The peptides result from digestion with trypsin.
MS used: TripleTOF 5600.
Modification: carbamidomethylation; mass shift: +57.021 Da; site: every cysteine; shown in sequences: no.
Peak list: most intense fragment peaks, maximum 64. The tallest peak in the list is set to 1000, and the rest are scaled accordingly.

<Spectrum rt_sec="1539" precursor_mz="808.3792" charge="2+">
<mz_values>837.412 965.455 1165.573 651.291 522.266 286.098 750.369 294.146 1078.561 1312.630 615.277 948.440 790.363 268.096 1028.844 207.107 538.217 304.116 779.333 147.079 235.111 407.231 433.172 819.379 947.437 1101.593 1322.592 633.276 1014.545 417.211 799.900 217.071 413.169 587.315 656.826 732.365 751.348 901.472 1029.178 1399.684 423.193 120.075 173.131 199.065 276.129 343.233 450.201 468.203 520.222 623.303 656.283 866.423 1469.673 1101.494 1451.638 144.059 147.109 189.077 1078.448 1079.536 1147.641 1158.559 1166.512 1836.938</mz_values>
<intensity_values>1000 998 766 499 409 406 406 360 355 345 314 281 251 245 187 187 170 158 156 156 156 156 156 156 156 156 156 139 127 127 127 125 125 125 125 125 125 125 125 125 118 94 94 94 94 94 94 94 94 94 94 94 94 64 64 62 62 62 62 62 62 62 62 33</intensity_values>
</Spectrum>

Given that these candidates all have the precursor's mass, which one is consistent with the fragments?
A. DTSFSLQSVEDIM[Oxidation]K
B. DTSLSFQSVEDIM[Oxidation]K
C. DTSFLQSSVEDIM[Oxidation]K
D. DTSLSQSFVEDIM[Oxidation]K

DTSFSLQSVEDIM[Oxidation]K, labeled A.

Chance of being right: 0.99
Annotation: {"b3-H2O": 286.098, "y2": 294.146, "b3": 304.116, "y3-CH4SO": 343.233, "y3": 407.231, "b4-H2O": 433.172, "y4": 522.266, "b5": 538.217, "a6": 623.303, "b6-H2O": 633.276, "b6": 651.291, "y11++": 656.826, "y6-H2O": 732.365, "y6": 750.369, "y7-H2O": 819.379, "y7": 837.412, "b9-H2O": 947.437, "b9-NH3": 948.440, "b9": 965.455, "y9-CH4SO": 1014.545, "y9": 1078.561, "y10": 1165.573, "y11": 1312.630, "b12": 1322.592, "y12": 1399.684, "b13-H2O": 1451.638, "b13": 1469.673}